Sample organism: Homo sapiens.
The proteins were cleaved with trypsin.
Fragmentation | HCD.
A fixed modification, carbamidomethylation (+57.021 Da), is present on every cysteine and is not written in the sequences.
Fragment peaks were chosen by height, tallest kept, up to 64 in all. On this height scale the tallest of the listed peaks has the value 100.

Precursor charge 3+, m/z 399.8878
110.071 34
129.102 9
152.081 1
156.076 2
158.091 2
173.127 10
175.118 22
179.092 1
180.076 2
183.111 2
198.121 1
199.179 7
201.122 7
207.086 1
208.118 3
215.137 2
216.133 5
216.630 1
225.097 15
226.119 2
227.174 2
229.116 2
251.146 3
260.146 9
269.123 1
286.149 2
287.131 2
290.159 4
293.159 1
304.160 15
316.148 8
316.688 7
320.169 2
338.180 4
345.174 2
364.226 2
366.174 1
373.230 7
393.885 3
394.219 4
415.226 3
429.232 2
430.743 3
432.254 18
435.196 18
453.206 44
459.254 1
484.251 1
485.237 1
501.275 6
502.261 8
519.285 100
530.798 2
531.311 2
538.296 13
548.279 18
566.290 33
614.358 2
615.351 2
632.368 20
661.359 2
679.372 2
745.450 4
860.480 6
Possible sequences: {"HSLDLLSKER": 0.99}
Calculated mass: 1196.6513 Da
Protein: Coiled-coil domain-containing protein 89 (CCDC89, Q8N998)
Location: 354-363
Organism: Homo sapiens
Measured neutral mass: 1196.642 Da
Residues the ladder does not order: none
Identified fragments: 519.29 [y4], 453.21 [b4], 110.07 [imm(H)], 566.29 [b5], 175.12 [y1], 632.37 [y5], 548.28 [b5-H2O], 435.20 [b4-H2O], 432.25 [y3], 225.10 [b2], 304.16 [y2], 538.30 [a5], 173.13 [SL-CO internal], 260.15 [y4 2+], 316.15 [SLD internal], 502.26 [y4-NH3], 373.23 [y6 2+], 201.12 [SL internal], 199.18 [LL-CO internal], 316.69 [y5 2+], 501.28 [y4-H2O], 860.48 [y7], 216.13 [SK internal], 338.18 [b3], 745.45 [y6], 208.12 [y3-NH3 2+], 430.74 [y7 2+], 393.89 [parent-H2O 3+], 415.23 [y3-NH3], 320.17 [b3-H2O], 661.36 [b6-H2O], 229.12 [LD internal], 614.36 [y5-H2O], 364.23 [y6-H2O 2+], 679.37 [b6], 530.80 [y9 2+], 158.09 [y1-NH3], 429.23 [SLDL internal], 287.13 [y2-NH3], 286.15 [y2-H2O], 345.17 [SKE internal], 183.11 [SL-H2O internal], 227.17 [LL internal], 216.63 [y3 2+], 207.09 [b2-H2O], 198.12 [SK-H2O internal]